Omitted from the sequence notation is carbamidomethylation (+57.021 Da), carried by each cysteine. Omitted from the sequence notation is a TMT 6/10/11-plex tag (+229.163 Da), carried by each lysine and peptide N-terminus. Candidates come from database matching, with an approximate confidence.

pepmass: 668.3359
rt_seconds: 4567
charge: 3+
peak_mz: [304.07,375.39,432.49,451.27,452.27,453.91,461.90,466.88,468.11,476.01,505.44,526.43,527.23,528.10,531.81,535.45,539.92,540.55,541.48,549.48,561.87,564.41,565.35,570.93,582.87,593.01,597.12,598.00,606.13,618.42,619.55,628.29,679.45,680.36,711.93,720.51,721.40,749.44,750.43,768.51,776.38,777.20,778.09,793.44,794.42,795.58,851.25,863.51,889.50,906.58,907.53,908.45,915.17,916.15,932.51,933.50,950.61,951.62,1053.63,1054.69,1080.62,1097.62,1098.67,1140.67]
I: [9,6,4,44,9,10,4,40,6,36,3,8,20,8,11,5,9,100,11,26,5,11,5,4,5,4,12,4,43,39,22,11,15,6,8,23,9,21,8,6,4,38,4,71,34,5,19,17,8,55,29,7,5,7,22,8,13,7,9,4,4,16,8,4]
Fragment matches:
  451.27 y3 +FER
  564.41 y4 +I
  679.45 y5 +D
  793.44 y6 +N
  906.58 y7 +I
  453.91 y7²⁺
  1053.63 y8 +F
  527.23 y8²⁺
  1140.67 y9 +S
  570.93 y9²⁺
  628.29 y10²⁺ +N
  505.44 b3 +GMS
  618.42 b4 +I
  749.44 b5 +M
  863.51 b6 +N
  950.61 b7 +S
  476.01 b7²⁺
  1097.62 b8 +F
  549.48 b8²⁺
  606.13 b9²⁺ +I
  720.51 b11²⁺ +ND
  777.20 b12²⁺ +I
  915.17 b14²⁺ +FE
  776.38 y6-NH3
  889.50 y7-NH3
  561.87 y9-H2O²⁺
  932.51 b7-H2O
  466.88 b7-H2O²⁺
  1080.62 b8-NH3
  540.55 b8-H2O²⁺
  597.12 b9-H2O²⁺
  452.27 y3 isotope
  565.35 y4 isotope
  680.36 y5 isotope
  750.43 b5 isotope
  794.42 y6 isotope
  907.53 y7 isotope
  951.62 b7 isotope
  1054.69 y8 isotope
  1098.67 b8 isotope
Likeliest peptide: GMSIMNSFINDIFER - confident
PTMs: only the fixed ones; Chemical formula: C85[13C]4H140N21[15N]O26S2; Precursor error: +0.2 ppm; Share of listed intensity explained: 82%; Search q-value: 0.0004; Stretches of unproven order: G1-S3, F13-E14

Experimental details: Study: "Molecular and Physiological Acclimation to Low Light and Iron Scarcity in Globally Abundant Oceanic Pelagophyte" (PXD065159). The sample under study is from Pelagomonas calceolata. The sample: strain: CCMP1756; material: cells; medium: Aquil synthetic seawater; mixed conditions: iron replete, deplete and resupply at high and low light, day and night, plus pooled reference; fraction: 9. Enzymatic digestion was performed using trypsin. Fragmentation: CID; instrument: LTQ Orbitrap Velos. Fragments were measured at unit resolution, so match them within 0.5 m/z.